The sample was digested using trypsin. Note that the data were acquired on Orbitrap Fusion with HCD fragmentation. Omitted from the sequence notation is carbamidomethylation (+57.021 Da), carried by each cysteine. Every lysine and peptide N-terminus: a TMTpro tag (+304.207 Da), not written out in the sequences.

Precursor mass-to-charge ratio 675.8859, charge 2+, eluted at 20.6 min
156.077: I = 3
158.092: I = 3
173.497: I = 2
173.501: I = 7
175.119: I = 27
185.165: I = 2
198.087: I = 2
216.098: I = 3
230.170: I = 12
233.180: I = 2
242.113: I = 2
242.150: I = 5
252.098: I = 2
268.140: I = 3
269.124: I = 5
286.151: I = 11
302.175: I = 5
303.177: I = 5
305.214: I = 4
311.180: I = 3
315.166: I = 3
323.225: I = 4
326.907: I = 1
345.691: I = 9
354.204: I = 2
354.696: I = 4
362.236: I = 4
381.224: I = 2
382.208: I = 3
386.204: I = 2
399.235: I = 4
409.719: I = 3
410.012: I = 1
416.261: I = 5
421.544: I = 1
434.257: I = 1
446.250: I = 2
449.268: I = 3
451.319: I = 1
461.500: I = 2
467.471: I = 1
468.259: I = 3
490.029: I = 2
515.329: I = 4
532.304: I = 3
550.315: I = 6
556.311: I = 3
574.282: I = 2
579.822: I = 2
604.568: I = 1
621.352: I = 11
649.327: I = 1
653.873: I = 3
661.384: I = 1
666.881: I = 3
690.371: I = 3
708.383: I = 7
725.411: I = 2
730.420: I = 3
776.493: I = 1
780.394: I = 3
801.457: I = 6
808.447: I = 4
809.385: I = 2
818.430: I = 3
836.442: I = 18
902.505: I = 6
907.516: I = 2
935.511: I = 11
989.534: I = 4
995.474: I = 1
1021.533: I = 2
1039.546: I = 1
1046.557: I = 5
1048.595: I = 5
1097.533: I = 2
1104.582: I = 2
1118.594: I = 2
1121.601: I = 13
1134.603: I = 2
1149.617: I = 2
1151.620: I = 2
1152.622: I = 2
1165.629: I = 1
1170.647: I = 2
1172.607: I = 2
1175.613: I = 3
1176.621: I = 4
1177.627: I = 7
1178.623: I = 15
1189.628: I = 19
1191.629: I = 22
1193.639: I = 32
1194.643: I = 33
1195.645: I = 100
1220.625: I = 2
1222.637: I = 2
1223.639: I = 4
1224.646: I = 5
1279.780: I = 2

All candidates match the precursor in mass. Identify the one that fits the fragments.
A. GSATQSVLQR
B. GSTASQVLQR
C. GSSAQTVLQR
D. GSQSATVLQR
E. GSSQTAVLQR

B: GSTASQVLQR.

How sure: 99%
Peak annotations: 175.119 [y1], 836.442 [b6], 621.352 [b4], 286.151 [y2-NH3], 935.511 [b7], 708.383 [b5], 550.315 [b3], 902.505 [y8], 801.457 [y7], 303.177 [y2], 416.261 [y3], 1048.595 [b8], 399.235 [y3-NH3], 305.214 [intact tag], 808.447 [a6], 515.329 [y4], 362.236 [b1], 989.534 [y9], 730.420 [y6], 315.166 [int(SQV)], 818.430 [b6-H2O], 690.371 [b5-H2O], 666.881 [precursor-H2O++], 532.304 [b3-H2O], 449.268 [b2], 158.092 [y1-NH3], 907.516 [a7], 386.204 [int(ASQV)]